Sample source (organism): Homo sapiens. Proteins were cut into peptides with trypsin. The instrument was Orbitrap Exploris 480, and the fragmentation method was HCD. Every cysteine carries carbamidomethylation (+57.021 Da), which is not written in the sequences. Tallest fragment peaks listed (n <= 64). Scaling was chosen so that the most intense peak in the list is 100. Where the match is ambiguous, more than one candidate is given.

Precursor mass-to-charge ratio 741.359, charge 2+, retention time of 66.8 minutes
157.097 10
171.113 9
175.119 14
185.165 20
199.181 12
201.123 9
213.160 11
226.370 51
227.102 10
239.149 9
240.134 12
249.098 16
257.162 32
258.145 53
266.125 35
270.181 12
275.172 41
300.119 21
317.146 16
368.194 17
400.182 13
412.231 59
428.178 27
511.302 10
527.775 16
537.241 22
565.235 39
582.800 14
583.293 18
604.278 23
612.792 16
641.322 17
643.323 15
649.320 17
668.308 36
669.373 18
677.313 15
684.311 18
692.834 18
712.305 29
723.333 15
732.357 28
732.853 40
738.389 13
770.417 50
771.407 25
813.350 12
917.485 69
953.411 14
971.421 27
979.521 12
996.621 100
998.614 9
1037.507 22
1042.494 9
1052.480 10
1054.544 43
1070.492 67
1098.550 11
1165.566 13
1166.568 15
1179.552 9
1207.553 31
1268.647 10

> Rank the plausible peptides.
PSDQHFTSAVHQK [99%]

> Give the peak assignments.
917.485 y(8), 1070.492 b(10), 412.231 y(3), 258.145 y(2)-NH3, 770.417 y(7), 1054.544 y(9), 275.172 y(2), 732.853 parent-NH3++, 565.235 b(5), 668.308 b(12)++, 266.125 int. QH, 257.162 y(2)-H2O, 1207.553 b(11), 712.305 b(6), 732.357 parent-H2O++, 971.421 b(9), 428.178 b(4), 604.278 b(11)++, 1037.507 y(9)-NH3, 537.241 a(5), 300.119 b(3), 669.373 y(6), 583.293 y(10)-NH3++, 692.834 y(12)++, 684.311 a(6), 649.320 y(11)++, 527.775 y(9)++, 1166.568 y(10)-NH3 M+1, 953.411 b(9)-H2O, 582.800 y(10)-H2O++, 400.182 a(4), 1165.566 y(10)-NH3, 813.350 b(7), 1052.480 b(10)-H2O, 511.302 y(4), 157.097 a(2), 171.113 int. AV, 1179.552 a(11), 1042.494 a(10)

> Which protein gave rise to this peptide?
Unconventional myosin-VI (MYO6, Q9UM54), residues 538 to 550.

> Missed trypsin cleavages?
No missed cleavages.

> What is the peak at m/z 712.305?
The peak at m/z 712.305 belongs to b(6), i.e. the first 6 residues (PSDQHF), charge 1+.